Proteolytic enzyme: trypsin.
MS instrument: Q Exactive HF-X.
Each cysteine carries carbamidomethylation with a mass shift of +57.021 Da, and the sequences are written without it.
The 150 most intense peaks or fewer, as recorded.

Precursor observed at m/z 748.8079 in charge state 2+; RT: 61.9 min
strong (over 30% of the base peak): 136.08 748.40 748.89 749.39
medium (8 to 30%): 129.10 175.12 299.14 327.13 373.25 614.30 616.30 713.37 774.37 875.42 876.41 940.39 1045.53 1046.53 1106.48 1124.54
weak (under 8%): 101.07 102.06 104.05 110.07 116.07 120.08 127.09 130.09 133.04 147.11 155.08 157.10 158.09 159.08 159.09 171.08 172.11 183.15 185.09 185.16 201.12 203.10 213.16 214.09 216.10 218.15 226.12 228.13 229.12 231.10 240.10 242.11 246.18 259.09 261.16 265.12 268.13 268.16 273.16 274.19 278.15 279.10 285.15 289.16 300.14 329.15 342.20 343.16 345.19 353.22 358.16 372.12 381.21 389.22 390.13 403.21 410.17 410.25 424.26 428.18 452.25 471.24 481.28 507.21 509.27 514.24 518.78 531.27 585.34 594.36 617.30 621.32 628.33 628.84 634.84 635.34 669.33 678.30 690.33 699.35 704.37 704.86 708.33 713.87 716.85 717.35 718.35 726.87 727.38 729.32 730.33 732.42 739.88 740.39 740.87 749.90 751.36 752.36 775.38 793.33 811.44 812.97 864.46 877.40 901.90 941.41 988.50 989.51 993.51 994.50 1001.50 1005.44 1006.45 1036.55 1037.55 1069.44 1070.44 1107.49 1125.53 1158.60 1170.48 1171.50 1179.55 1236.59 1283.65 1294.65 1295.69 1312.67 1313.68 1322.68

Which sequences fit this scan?
YYTEFDM(+15.99)QNNR
Confidence: 99%
Other possibilities: none in contention

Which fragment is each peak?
[(175.12, "y1+"), (289.16, "y2+"), (403.21, "y3+"), (531.27, "y4+"), (678.30, "y5+"), (793.33, "y6+"), (940.39, "y7+"), (1069.44, "y8+"), (1170.48, "y9+"), (327.13, "b2+"), (428.18, "b3+"), (158.09, "y1-NH3+"), (514.24, "y4-NH3+"), (614.30, "y5-CH4SO+"), (729.32, "y6-CH4SO+"), (1005.44, "y8-CH4SO+"), (1106.48, "y9-CH4SO+"), (410.17, "b3-H2O+"), (299.14, "a2+"), (101.07, "Imm-Q"), (102.06, "Imm-E"), (104.05, "Imm-M"), (120.08, "Imm-F"), (136.08, "Imm-Y"), (300.14, "a2+ isotope"), (1006.45, "y8-CH4SO+ isotope"), (1070.44, "y8+ isotope"), (1107.49, "y9-CH4SO+ isotope")]

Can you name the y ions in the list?
y1, y2, y3, y4, y5, y6, y7, y8 and y9.